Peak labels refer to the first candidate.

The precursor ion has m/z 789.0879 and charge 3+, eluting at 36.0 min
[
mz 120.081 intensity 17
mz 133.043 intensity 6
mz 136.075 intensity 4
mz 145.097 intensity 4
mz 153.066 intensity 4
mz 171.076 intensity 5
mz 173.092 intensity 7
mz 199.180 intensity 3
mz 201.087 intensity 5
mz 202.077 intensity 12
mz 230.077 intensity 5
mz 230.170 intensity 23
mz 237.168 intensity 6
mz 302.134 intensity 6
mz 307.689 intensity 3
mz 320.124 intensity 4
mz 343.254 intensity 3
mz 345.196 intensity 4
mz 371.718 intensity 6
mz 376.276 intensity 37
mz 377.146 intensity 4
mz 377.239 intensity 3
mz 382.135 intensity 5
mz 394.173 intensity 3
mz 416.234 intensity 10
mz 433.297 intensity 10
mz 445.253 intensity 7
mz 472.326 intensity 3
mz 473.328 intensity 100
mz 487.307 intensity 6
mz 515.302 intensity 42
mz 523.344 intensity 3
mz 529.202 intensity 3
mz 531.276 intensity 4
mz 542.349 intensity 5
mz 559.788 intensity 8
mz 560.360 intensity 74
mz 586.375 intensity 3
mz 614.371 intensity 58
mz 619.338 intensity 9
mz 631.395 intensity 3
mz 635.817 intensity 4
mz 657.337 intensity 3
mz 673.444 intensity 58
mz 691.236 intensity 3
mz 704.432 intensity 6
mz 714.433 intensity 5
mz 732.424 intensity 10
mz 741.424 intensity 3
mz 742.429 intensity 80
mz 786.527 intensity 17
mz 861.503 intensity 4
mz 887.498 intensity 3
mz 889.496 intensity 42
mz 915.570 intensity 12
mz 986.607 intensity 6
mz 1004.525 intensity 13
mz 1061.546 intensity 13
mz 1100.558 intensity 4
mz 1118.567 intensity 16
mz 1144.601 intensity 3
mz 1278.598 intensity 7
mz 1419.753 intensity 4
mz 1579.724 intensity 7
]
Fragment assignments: 473.328 [y2]; 742.429 [b5]; 560.360 [y3]; 673.444 [y4]; 614.371 [b4]; 515.302 [b3]; 889.496 [b6]; 376.276 [y1]; 230.170 [intact tag]; 786.527 [y5]; 120.081 [imm(F)]; 1118.567 [b9]; 1061.546 [b8]; 1004.525 [b7]; 915.570 [y6]; 416.234 [b2]; 1278.598 [b10]; 173.092 [TA internal]; 1579.724 [b13]; 302.134 [TAE internal]; 237.168 [y2^2]; 133.043 [imm(C(cam))]; 487.307 [a3]; 986.607 [y7]; 542.349 [y3-H2O]; 714.433 [a5]; 201.087 [AE internal]; 230.077 [N[Deamidated]GG internal]; 861.503 [a6]; 145.097 [TA-CO internal]; 320.124 [FN[Deamidated]G internal]; 1100.558 [b9-H2O]; 377.146 [FN[Deamidated]GG internal]; 345.196 [b1]; 586.375 [a4]
What it could be:
* [TMT6plex]-DAVVQFN[Deamidated]GGC[Carbamidomethyl]TAEIISPK[TMT6plex] (confidence 99%)
Mass error: +0.8 ppm
Cleavages seen: 17 of 17
Measured neutral mass: 2364.242 Da
Residues the ladder does not order: none

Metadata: Species sampled: Chryseobacterium sp. P567. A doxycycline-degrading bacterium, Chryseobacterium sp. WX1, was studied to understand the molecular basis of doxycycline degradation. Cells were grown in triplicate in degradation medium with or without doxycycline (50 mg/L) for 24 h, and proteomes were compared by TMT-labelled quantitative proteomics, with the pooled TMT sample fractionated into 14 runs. Protease used: trypsin. Fragmentation was carried out by HCD, with Orbitrap Exploris 480 as the instrument.